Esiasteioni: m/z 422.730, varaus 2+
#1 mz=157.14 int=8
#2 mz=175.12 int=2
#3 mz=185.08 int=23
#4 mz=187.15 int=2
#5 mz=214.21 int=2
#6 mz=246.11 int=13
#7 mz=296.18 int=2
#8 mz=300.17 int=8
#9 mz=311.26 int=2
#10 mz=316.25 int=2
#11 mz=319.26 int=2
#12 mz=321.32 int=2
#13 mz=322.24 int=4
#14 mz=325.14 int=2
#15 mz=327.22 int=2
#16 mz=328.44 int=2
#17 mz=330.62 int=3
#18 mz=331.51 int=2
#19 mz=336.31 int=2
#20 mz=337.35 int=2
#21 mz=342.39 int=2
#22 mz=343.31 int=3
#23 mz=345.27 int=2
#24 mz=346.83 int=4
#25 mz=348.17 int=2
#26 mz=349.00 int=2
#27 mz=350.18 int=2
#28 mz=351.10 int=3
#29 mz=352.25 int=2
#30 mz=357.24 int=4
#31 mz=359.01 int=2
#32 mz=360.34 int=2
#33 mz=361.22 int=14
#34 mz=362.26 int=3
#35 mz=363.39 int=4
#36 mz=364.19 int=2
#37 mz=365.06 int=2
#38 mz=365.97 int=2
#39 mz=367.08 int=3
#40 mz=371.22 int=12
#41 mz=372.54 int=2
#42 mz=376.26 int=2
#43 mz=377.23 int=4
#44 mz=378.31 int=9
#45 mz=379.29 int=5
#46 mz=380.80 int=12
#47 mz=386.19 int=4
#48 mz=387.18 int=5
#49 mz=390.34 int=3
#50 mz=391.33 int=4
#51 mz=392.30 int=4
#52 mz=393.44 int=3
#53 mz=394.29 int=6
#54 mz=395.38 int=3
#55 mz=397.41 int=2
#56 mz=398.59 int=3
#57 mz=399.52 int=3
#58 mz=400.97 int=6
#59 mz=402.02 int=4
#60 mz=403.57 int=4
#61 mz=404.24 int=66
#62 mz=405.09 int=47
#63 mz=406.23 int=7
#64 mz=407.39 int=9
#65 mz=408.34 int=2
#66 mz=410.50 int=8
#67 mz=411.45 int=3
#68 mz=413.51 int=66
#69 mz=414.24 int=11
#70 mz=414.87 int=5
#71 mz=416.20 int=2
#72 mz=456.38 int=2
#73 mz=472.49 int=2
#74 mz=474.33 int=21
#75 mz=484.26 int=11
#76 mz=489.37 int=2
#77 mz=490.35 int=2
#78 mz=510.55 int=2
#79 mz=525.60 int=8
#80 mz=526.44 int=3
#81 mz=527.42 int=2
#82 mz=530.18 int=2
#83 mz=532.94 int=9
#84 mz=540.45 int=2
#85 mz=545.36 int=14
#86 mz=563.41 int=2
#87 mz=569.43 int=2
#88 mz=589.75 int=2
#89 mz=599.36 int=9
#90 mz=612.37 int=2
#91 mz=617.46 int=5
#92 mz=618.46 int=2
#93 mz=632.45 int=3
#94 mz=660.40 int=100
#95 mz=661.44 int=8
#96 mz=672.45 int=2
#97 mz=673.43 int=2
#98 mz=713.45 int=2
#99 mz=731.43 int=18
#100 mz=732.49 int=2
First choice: IADALDAR (firm)
Monoisotopic mass: 843.4450 Da
Matched intensity: 47%
Cleavages seen: 7 of 7
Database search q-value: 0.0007
From protein: Uncharacterized protein (JK351_11160, A0A8T5C1E4)
Species: Haloferax volcanii
Neutral mass: 843.445 Da
Order not shown by the fragments: none
Identified fragments: 175.12 y1+, 246.11 y2+, 361.22 y3+, 474.33 y4+, 545.36 y5+, 660.40 y6+, 731.43 y7+, 185.08 b2+, 300.17 b3+, 371.22 b4+, 484.26 b5+, 599.36 b6+, 713.45 y7-H2O+, 157.14 a2+ or y1-H2O+, 413.51 parent-H2O++, 362.26 y3+ M+1, 661.44 y6+ M+1, 732.49 y7+ M+1

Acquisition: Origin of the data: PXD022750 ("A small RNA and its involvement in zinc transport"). Species of origin: Haloferax volcanii. Sample conditions: strain: H66; genotype: wild type; material: cells; extract: cytosolic fraction; medium: Hv-Ca medium with uracil; time: exponential phase (OD650 0.6-0.74). Protein cleavage by trypsin. The peptide ions were fragmented by CID; the mass spectrometer was LTQ Orbitrap Velos. Fragment tolerance: 0.5 m/z.